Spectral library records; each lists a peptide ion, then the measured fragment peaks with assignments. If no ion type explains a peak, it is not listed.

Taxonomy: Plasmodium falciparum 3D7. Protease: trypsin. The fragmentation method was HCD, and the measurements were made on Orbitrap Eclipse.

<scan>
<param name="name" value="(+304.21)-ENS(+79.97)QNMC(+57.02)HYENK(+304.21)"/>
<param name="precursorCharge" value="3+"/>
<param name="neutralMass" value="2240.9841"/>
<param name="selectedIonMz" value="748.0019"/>
<mass_to_charge>110.071 136.076 270.102 273.135 298.097 301.130 305.215 406.263 434.258 451.321 461.159 497.768 548.301 548.337 565.364 617.323 676.396 694.407 745.382 857.470 859.424 957.401 990.466 994.529 1150.496 1151.499</mass_to_charge>
<rel>100 9 12 15 19 15 49 7 41 51 6 10 29 6 58 23 16 49 20 50 32 8 19 14 14 19</rel>
<annotation>"Imm-H" "Imm-Y" "internal C(+57.02)H-CO" "internal HY-CO" "internal C(+57.02)H" "internal HY" "cleaved tag" "a1" "b1" "y1" "internal C(+57.02)HY" "y5^2" "b2" "y2-NH3" "y2" "b3-H3PO4" "y3-H2O" "y3" "b4-H3PO4" "y4" "b5-H3PO4" "b5" "b6-H3PO4" "y5" "b7-H3PO4" "b7-H3PO4 13C"</annotation>
</scan>
Assignment confidence: 99%

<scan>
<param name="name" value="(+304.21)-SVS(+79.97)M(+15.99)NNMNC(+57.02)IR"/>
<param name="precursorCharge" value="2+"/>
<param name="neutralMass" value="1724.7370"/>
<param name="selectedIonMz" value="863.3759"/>
<mass_to_charge>158.092 175.119 288.203 305.215 364.252 392.247 431.208 448.234 463.321 491.316 545.251 560.337 562.278 693.319 790.334 807.366 814.388 904.376 921.403 1004.439</mass_to_charge>
<rel>19 99 28 47 34 100 20 29 31 45 34 36 24 28 26 34 85 26 44 51</rel>
<annotation>"y1-NH3" "y1" "y2" "cleaved tag" "a1" "b1" "y3-NH3" "y3" "a2" "b2" "y4-NH3" "b3-H3PO4" "y4" "y5" "y6-NH3" "y6" "prec-H3PO4^2" "y7-NH3" "y7" "y8-CH4SO"</annotation>
</scan>
Assignment confidence: 99%